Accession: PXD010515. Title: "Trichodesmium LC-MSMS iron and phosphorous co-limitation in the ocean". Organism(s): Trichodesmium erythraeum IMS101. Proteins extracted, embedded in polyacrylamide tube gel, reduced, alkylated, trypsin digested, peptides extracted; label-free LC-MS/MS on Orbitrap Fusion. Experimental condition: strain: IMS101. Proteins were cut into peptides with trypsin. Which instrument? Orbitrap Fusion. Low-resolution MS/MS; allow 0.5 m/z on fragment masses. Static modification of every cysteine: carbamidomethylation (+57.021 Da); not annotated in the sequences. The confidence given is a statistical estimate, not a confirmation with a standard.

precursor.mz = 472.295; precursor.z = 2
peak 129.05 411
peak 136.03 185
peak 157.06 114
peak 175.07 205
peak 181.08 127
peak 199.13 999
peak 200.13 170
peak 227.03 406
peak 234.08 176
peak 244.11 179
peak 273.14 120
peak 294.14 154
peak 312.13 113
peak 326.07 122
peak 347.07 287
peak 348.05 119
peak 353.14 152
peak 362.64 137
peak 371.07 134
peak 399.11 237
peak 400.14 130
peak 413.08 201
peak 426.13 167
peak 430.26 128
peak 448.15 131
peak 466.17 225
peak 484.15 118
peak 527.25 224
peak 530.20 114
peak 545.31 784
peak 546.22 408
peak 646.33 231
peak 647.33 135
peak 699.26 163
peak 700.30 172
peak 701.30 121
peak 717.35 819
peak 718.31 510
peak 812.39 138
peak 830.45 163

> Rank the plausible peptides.
ILATPTLSK
Chance of being right: 99%
Also possible: nothing close

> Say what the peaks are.
234.08 -> y2; 347.07 -> y3; 448.15 -> y4; 545.31 -> y5; 273.14 -> y5++; 646.33 -> y6; 717.35 -> y7; 830.45 -> y8; 227.03 -> b2; 399.11 -> b4; 129.05 -> y1-H2O; 527.25 -> y5-H2O; 700.30 -> y7-NH3; 812.39 -> y8-H2O; 199.13 -> a2

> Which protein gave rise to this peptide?
Circadian clock oscillator protein KaiB (kaiB, Q10Y25), residues 59 to 67.

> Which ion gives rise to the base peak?
For m/z 199.13, the assignment is a2: the first 2 residues (IL), charge 1+, minus CO.

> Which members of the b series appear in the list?
b2 and b4.